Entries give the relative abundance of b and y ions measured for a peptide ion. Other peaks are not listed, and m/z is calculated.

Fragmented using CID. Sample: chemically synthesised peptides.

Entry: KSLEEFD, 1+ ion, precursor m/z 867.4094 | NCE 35
281.1132=5% y2
329.2183=2% b3
410.1558=3% y3
458.2609=17% b4
539.1984=3% y4
587.3035=41% b5
652.2825=8% y5
734.3719=100% b6
739.3145=7% y6

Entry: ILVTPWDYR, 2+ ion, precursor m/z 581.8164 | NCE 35
227.1754=42% b2
326.2438=21% b3
338.1823=20% y2
368.6743=13% y5^2
419.1981=5% y6^2
427.2915=31% b4
453.2092=2% y3
468.7323=7% y7^2
524.3442=1% b5
525.2744=3% y8^2
639.2885=2% y4
736.3413=85% y5
825.4505=15% b7
837.3890=76% y6
936.4574=100% y7
1049.5415=3% y8

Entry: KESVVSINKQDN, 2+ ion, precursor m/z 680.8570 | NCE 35
258.1448=6% b2
315.6765=2% b6^2
345.1768=2% b3
372.2185=2% b7^2
376.1463=5% y3
409.7038=1% y7^2
444.2453=6% b4
493.2875=1% b9^2
504.2412=20% y4
508.7722=4% y9^2
543.3137=17% b5
552.2882=4% y10^2
557.3168=16% b10^2
614.8303=100% b11^2
616.8095=5% y11^2
618.2842=21% y5
630.3457=8% b6
731.3682=8% y6
743.4298=15% b7
818.4003=38% y7
857.4727=5% b8
917.4687=17% y8
985.5677=20% b9
1016.5371=2% y9
1103.5691=11% y10
1113.6262=2% b10
1232.6117=7% y11

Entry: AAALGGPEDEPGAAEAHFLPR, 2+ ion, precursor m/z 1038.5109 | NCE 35
385.2558=7% y3
441.2456=1% b6
532.3242=7% y4
583.3093=8% y11^2
647.8306=1% y12^2
667.3409=6% b8
669.3831=15% y5
705.3441=3% y13^2
740.4202=17% y6
769.8654=4% y14^2
782.3679=13% b9
818.3917=15% y15^2
846.9025=13% y16^2
869.4628=9% y7
875.4132=17% y17^2
902.9286=2% b19^2
911.4105=12% b10
931.9552=19% y18^2
940.4999=14% y8
967.4738=16% y19^2
1002.9923=5% y20^2
1011.5370=7% y9
1068.5585=5% y10
1136.5219=4% b13
1165.6113=100% y11
1207.5590=2% b14
1294.6538=49% y12
1336.6016=4% b15
1407.6387=4% b16
1409.6808=13% y13
1544.6976=9% b17
1635.7761=10% y15
1691.7660=15% b18
1692.7976=6% y16
1749.8191=11% y17
1804.8501=17% b19

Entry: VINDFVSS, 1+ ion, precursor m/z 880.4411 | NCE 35
327.2027=1% b3
439.2187=1% y4
442.2296=4% b4
554.2457=2% y5
589.2980=23% b5
668.2886=5% y6
688.3665=100% b6
775.3985=33% b7

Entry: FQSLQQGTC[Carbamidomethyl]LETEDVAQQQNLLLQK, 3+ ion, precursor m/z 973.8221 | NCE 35
363.1663=11% b3
364.7369=11% y6^2
388.2554=78% y3
428.7662=11% y7^2
476.2504=11% b4
492.7955=11% y8^2
501.3395=89% y4
556.8248=22% y9^2
592.3433=11% y10^2
604.3090=44% b5
614.4236=33% y5
641.8775=28% y11^2
699.3910=17% y12^2
728.4665=94% y6
732.3675=33% b6
763.9123=22% y13^2
789.3890=44% b7
814.4361=28% y14^2
856.5251=100% y7
878.9574=28% y15^2
890.4366=56% b8
935.4995=39% y16^2
984.5837=39% y8
1015.5148=39% y17^2
1050.4673=22% b9
1066.0386=17% y18^2
1094.5493=39% y19^2
1112.6422=67% y9
1158.5786=50% y20^2
1163.5514=39% b10
1183.6793=94% y10
1222.6079=22% y21^2
1279.1499=6% y22^2
1282.7478=39% y11
1292.5940=44% b11
1386.6953=50% y24^2
1393.6416=6% b12
1397.7747=22% y12
1522.6842=39% b13
1627.8650=6% y14
1637.7112=22% b14
1736.7795=39% b15
1807.8167=22% b16
1935.8752=17% b17

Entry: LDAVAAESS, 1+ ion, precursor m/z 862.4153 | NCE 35
300.1554=2% b3
399.2238=3% b4
464.1987=10% y5
470.2609=9% b5
541.2980=22% b6
563.2672=6% y6
634.3043=6% y7
670.3406=100% b7
757.3727=88% b8

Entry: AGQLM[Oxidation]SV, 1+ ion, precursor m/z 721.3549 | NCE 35
257.1244=5% b3
352.1537=27% y3
370.2085=13% b4
465.2378=24% y4
517.2439=100% b5
593.2963=12% y5
604.2759=55% b6
650.3178=2% y6

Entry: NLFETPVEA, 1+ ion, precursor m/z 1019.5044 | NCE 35
375.2027=11% b3
415.2187=100% y4
504.2453=4% b4
516.2664=32% y5
605.2930=57% b5
645.3090=5% y6
702.3457=5% b6
792.3774=16% y7
801.4141=35% b7
905.4615=3% y8
930.4567=76% b8

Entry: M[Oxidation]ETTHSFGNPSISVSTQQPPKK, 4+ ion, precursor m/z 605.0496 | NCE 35
235.1603=8% y4^2
275.2078=6% y2
276.1642=8% y7^3
277.0853=14% b2
299.1896=6% y5^2
308.6234=6% b5^2
352.1394=8% b6^2
372.2605=3% y3
404.9031=8% y11^3
413.7427=6% y7^2
425.6736=6% b7^2
433.9138=11% y12^3
454.1844=11% b8^2
457.2587=22% y8^2
466.2647=61% y13^3
469.3133=44% y4
479.1806=8% b4
504.2790=14% y14^3
506.7929=11% y9^2
511.2058=25% b9^2
523.2861=8% y15^3
550.3090=36% y10^2
559.7322=17% b10^2
572.3090=14% y16^3
597.3719=14% y5
616.2396=11% b5
647.0059=11% y18^3
650.3670=22% y12^2
659.7902=11% b12^2
680.6885=14% y19^3
698.8934=100% y13^2
703.2715=17% b6
714.3710=75% y20^3
725.4304=25% y6
752.8405=3% b14^2
755.9149=19% y14^2
757.3853=25% y21^3
784.4255=58% y15^2
796.3565=8% b15^2
826.4781=11% y7
850.3400=6% b7
857.9598=25% y16^2
901.4758=28% y17^2
907.3615=6% b8
910.9096=3% b17^2
913.5101=31% y8
1012.5786=3% y9
1021.4044=17% b9
1023.4653=6% b19^2
1099.6106=6% y10

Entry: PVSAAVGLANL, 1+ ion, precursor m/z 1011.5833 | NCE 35
284.1605=2% b3
355.1976=9% b4
426.2347=18% b5
430.2660=1% y4
487.2875=4% y5
525.3031=74% b6
582.3246=13% b7
586.3559=32% y6
657.3930=13% y7
695.4086=52% b8
728.4301=3% y8
766.4457=100% b9
815.4622=5% y9
880.4887=99% b10
914.5306=4% y10

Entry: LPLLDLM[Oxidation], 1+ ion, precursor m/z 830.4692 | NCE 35
279.1373=10% y2
324.2282=29% b3
394.1642=6% y3
437.3122=24% b4
507.2483=25% y4
552.3392=97% b5
620.3324=15% y5
665.4232=100% b6
717.3851=26% y6

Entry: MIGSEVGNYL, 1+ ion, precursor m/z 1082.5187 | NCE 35
389.1853=3% b4
466.2296=2% y4
518.2279=5% b5
565.2980=20% y5
617.2963=18% b6
674.3178=7% b7
694.3406=5% y6
781.3727=4% y7
788.3607=22% b8
838.3941=24% y8
951.4782=100% y9